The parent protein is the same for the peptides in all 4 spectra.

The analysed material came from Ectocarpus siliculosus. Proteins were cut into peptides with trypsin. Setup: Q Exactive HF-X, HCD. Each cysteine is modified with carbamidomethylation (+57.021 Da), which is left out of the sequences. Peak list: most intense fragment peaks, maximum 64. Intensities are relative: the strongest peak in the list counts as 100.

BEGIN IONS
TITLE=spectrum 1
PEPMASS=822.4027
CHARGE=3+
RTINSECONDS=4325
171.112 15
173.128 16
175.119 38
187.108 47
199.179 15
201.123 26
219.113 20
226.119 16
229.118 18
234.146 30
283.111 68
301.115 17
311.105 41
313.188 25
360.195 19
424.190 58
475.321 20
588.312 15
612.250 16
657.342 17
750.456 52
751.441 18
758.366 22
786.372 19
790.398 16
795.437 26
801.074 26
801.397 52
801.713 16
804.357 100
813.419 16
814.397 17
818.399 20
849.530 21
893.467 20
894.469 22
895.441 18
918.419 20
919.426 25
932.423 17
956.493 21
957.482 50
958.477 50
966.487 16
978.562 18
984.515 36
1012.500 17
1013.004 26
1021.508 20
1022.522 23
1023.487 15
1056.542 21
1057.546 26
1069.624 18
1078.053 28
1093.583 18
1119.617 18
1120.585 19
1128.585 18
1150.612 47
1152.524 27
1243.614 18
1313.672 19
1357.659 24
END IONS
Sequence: M(+15.99)YIQDKVEEYGDEVFQKLSK, firm
Fragment ions: a2 283.111; b3 424.190; y6 750.456; y16 2+ 957.482; y10 1150.612; b2 311.105; y2 234.146; y18 2+ 1078.053; b9 1152.524; p-CH4SO 3+ 801.074; y17-NH3 2+ 1013.004; y7 849.530; y17 2+ 1021.508; y4 475.321; y11 1313.672; b3-CH4SO 360.195; y13 2+ 786.372; y9 1093.583; y8 978.562; y11 2+ 657.342; y17-H2O 2+ 1012.500; b8 1023.487

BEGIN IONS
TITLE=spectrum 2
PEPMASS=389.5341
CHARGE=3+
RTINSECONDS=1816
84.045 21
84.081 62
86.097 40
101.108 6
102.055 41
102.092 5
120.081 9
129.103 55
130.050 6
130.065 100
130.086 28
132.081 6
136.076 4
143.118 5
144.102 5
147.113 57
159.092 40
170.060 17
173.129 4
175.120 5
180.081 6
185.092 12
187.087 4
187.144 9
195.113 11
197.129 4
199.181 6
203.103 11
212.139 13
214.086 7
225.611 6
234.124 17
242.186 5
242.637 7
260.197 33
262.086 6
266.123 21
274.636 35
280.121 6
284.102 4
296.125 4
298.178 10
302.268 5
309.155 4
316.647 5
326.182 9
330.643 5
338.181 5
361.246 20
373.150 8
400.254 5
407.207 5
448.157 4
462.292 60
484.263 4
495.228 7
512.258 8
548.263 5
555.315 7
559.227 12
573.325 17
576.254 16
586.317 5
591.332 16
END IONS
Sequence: KM(+15.99)NWETTLK, firm
Fragment ions: immonium K-NH3 84.081; y4 462.292; y1 147.113; y1-H2O 129.103; immonium E 102.055; immonium W 159.092; immonium L/I 86.097; y2 260.197; y1-NH3 130.086; immonium E-H2O 84.045; y3 361.246; y5-H2O 573.325; y5 591.332; b4 576.254; b2-CH4SO 212.139; b4-NH3 559.227; b3-CH4SO 326.182; b3-NH3 373.150; b4-NH3 2+ 280.121; a1 101.108; a4 548.263; y2-H2O 242.186

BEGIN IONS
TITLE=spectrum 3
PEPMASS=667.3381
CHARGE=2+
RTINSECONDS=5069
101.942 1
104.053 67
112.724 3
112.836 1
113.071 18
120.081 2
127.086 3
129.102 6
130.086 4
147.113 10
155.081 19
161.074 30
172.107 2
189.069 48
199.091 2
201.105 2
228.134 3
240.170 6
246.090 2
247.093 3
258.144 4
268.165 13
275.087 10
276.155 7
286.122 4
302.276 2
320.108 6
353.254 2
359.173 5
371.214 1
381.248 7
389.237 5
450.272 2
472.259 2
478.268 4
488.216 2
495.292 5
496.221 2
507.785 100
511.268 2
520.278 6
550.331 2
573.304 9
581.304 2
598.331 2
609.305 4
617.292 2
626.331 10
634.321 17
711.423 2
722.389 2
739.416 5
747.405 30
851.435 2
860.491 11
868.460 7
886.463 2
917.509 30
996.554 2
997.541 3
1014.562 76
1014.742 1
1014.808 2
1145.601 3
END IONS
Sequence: GMMPGILNMLEK, firm
Fragment ions: y9 2+ 507.785; y9 1014.562; immonium M 104.053; b2 189.069; y8 917.509; a2 161.074; y6 747.405; int(PG) 155.081; y5 634.321; int(PGI) 268.165; y7 860.491; y1 147.113; int(PGILNM) 626.331; y10 2+ 573.304; y2 276.155; int(PGIL) 381.248; y4 520.278; b3 320.108; y1-H2O 129.102; y3 389.237; int(LNM) 359.173; int(PGILN) 495.292; y2-H2O 258.144; y1-NH3 130.086; int(MPG) 286.122; int(PG-CO) 127.086; y10 1145.601; y9-NH3 997.541; int(LN) 228.134; int(NM) 246.090; y9-H2O 996.554; int(ILNM) 472.259; y5-NH3 617.292; int(NMLE) 488.216

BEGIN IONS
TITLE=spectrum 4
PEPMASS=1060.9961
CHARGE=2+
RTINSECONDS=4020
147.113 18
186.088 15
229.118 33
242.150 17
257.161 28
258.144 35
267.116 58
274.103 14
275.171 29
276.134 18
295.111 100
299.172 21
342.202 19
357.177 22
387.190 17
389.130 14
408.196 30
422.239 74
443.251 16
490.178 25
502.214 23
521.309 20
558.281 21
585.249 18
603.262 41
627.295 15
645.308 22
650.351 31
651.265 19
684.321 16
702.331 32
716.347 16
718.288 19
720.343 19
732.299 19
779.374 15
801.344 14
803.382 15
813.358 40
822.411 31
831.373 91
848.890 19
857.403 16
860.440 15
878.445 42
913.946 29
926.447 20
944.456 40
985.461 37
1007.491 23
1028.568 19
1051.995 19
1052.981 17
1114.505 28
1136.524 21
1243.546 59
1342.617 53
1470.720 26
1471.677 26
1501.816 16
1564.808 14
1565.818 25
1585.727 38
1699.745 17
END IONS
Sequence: MYIQDKVEEYGDEVFQK, firm
Fragment ions: b2 295.111; y3 422.239; y10 1243.546; a2 267.116; y11 1342.617; b7 878.445; y13 1585.727; y8 985.461; y2-NH3 258.144; int(VE) 229.118; y5 650.351; b3 408.196; y15 2+ 913.946; y2 275.171; y2-H2O 257.161; y9 1114.505; y12 1470.720; b8 1007.491; int(IQD) 357.177; b9 1136.524; y4 521.309; p-H2O 2+ 1051.995; y14-NH3 2+ 848.890; int(FQ) 276.134; y1 147.113; int(IQ) 242.150; b14 1699.745; y14 2+ 857.403; b6 779.374; b7-H2O 860.440

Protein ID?
ferredoxin--NADP(+) reductase (Esi_0112_0005, D8LCX8).

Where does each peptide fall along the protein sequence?
MYIQDKVEEYGDEVFQK (317-333), MYIQDKVEEYGDEVFQKLSK (317-336), GMMPGILNMLEK (347-358), KMNWETTLK (364-372).

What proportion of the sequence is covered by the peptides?
That is 41 of 414 residues, so 10%.